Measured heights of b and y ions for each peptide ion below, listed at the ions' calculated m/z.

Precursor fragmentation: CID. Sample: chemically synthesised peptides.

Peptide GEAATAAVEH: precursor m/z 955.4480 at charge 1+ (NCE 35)
285.12 6 y2
329.15 8 b4
384.19 47 y3
430.19 6 b5
455.22 43 y4
501.23 8 b6
526.26 28 y5
572.27 49 b7
627.31 38 y6
671.34 92 b8
698.35 30 y7
769.38 77 y8
800.38 100 b9

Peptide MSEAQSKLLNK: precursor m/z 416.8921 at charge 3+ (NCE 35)
219.08 2 b2
381.68 1 b7 2+
451.28 6 y8 2+
515.80 26 y9 2+
559.31 100 y10 2+

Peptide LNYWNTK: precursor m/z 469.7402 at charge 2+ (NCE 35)
228.13 37 b2
248.16 3 y2
356.18 5 y5 2+
362.20 10 y3
391.20 11 b3
413.20 2 y6 2+
548.28 28 y4
577.28 2 b4
691.32 1 b5
711.35 100 y5
792.37 1 b6
825.39 14 y6

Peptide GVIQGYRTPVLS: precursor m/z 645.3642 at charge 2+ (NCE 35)
219.13 3 y2
270.18 2 b3
398.24 3 b4
415.26 8 y4
455.26 2 b5
486.77 3 b9 2+
510.78 5 y9 2+
516.30 8 y5
536.30 13 b10 2+
567.32 11 y10 2+
592.84 100 b11 2+
616.85 5 y11 2+
618.32 5 b6
672.40 7 y6
774.43 12 b7
835.47 7 y7
875.47 16 b8
892.49 11 y8
1020.55 3 y9
1071.59 20 b10

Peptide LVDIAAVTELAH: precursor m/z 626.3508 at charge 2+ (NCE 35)
213.16 12 b2
227.11 5 y2
328.19 29 b3
340.20 10 y3
370.70 3 y7 2+
441.27 24 b4
462.76 1 y9 2+
469.24 39 y4
512.31 46 b5
520.27 5 y10 2+
569.81 32 y11 2+
570.29 93 y5
583.34 52 b6
669.36 61 y6
682.41 54 b7
740.39 100 y7
783.46 31 b8
811.43 92 y8
912.50 8 b9
924.51 16 y9
1025.59 9 b10
1039.54 71 y10
1096.62 9 b11
1138.61 2 y11